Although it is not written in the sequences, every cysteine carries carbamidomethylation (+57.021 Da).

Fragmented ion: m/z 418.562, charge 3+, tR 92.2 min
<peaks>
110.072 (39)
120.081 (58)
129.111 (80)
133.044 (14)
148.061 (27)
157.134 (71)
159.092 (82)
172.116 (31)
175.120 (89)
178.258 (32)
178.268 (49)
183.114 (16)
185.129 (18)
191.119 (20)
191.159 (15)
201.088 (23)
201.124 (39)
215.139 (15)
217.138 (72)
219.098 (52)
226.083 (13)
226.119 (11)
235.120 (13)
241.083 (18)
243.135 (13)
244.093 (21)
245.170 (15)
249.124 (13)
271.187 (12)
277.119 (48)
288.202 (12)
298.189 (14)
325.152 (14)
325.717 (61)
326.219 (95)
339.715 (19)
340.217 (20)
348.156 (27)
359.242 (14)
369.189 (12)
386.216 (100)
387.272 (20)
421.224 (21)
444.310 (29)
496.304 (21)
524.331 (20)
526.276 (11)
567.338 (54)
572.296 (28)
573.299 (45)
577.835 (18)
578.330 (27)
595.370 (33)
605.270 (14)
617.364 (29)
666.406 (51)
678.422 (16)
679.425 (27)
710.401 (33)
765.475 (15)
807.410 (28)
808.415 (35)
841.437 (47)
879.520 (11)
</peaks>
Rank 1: ALEVMDAHVLR
Confidence in the match: 99%
Chemical formula: C54H92N16O16S | Calculated monoisotopic mass: 1252.6598 Da | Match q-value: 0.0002 | From protein: Ubiquinone/menaquinone biosynthesis methyltransferase protein (RHE_CH01201, Q2KAY0) | Protein positions: 95-105 | Measured neutral mass: 1252.664 Da
Peak identities: y1 = 175.12; y2 = 288.20; y3 = 387.27; y4 = 524.33; y5 = 595.37; y5(2+) = 298.19; y6 = 710.40; y7 = 841.44; y7(2+) = 421.22; b2 = 185.13; b5-18 = 526.28; a2 = 157.13; imm. H = 110.07
Another precursor seems to contribute: MIENVVAHLAR, charge 3, m/z 418.23; its peaks: y3 = 359.24; y4 = 496.30; y5 = 567.34; y6 = 666.41; y7 = 765.48; y8 = 879.52

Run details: Sample species: Rhizobium etli CFN 42. Recorded for this sample: strain: CFN42; material: bacteroids from root nodules; setting: symbiosis with Phaseolus vulgaris; time: 18 days post-inoculation. Enzyme used for proteolysis: trypsin. The instrument was LTQ, and the fragmentation method was HCD.